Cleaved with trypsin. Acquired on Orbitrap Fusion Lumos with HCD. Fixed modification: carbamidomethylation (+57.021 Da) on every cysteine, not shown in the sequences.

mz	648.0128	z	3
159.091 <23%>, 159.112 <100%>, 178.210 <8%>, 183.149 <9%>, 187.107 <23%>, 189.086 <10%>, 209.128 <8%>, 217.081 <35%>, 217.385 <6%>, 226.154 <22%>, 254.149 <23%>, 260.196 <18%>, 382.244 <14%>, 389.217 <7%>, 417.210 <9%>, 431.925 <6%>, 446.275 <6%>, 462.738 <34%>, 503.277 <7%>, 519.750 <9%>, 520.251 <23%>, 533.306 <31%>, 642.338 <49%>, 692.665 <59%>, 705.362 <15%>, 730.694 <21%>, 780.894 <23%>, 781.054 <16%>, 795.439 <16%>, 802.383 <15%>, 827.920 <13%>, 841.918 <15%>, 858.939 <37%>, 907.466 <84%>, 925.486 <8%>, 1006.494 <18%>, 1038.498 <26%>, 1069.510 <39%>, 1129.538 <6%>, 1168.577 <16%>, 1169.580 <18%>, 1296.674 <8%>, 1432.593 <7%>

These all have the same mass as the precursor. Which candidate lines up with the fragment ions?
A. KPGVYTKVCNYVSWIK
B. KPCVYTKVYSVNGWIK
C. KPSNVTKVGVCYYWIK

Best fit: A

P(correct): 0.99
Annotated peaks: {"159.091": "imm. W", "159.112": "int. VS-CO", "187.107": "int. VS", "209.128": "b2-NH3", "226.154": "b2", "254.149": "int. PGV", "260.196": "y2", "382.244": "b4", "389.217": "y6-H2O^2+", "417.210": "int. PGVY", "446.275": "y3", "533.306": "y4", "642.338": "parent-NH3^3+", "705.362": "b12^2+", "780.894": "y12^2+", "795.439": "y6", "841.918": "b14^2+", "858.939": "y14^2+", "907.466": "y15^2+", "1069.510": "y8", "1168.577": "y9", "1169.580": "y9 isotope", "1296.674": "y10"}